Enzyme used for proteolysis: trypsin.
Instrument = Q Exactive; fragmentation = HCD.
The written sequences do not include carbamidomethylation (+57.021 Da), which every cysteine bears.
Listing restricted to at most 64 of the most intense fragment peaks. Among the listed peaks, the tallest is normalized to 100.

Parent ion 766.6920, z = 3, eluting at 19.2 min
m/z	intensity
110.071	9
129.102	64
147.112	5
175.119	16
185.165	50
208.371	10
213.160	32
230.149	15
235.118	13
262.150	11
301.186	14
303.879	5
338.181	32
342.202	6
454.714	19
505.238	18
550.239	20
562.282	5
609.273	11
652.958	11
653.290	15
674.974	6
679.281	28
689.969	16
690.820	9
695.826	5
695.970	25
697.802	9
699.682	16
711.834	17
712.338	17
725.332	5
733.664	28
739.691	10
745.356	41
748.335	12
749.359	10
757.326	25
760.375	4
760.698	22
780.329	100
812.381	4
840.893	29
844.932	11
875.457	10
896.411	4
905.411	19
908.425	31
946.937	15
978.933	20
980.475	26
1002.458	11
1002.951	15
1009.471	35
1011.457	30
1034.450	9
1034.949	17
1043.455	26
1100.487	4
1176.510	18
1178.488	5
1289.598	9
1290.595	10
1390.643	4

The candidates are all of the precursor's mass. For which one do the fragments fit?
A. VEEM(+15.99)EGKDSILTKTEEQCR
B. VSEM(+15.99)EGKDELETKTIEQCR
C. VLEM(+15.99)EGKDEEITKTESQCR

C, i.e. VLEM(+15.99)EGKDEEITKTESQCR.

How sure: 99%
Ion assignments: 780.329 [y6] | 185.165 [a2] | 745.356 [precursor-CH4SO 3+] | 1009.471 [y8] | 213.160 [b2] | 908.425 [y7] | 1011.457 [y17-CH4SO 2+] | 840.893 [y14 2+] | 733.664 [y18 3+] | 679.281 [y5] | 1043.455 [y17 2+] | 695.970 [y17 3+] | 550.239 [y4] | 978.933 [y16 2+] | 454.714 [y7 2+] | 905.411 [y15 2+] | 505.238 [y8 2+] | 1176.510 [b10] | 1034.949 [y17-NH3 2+] | 175.119 [y1] | 653.290 [y16 3+ 13C] | 230.149 [int(TK)] | 946.937 [y16-CH4SO 2+] | 748.335 [y12 2+] | 652.958 [y16 3+] | 1290.595 [b11 13C] | 690.820 [y11 2+] | 1034.450 [y17-H2O 2+] | 1289.598 [b11] | 342.202 [b3] | 695.826 [b12 2+] | 896.411 [y15-H2O 2+] | 812.381 [y13 2+] | 1390.643 [b12]